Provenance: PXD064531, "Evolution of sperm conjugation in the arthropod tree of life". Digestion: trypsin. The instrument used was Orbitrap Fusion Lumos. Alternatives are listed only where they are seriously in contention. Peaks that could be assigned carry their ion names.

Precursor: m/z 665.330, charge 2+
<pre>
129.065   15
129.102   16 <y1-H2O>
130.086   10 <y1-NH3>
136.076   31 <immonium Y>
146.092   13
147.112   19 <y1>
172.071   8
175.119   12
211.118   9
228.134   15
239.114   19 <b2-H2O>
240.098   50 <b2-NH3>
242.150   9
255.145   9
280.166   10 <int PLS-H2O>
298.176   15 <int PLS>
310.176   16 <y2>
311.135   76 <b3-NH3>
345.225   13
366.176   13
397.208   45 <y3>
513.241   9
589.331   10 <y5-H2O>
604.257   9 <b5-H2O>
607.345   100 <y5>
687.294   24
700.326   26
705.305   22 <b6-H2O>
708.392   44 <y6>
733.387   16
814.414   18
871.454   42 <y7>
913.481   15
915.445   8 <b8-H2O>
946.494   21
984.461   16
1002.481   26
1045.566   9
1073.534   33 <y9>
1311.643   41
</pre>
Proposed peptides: {"QQAMYTPLSYK": 0.99}
Molecular formula: C60H92N14O18S
Bonds covered: 7 of 10
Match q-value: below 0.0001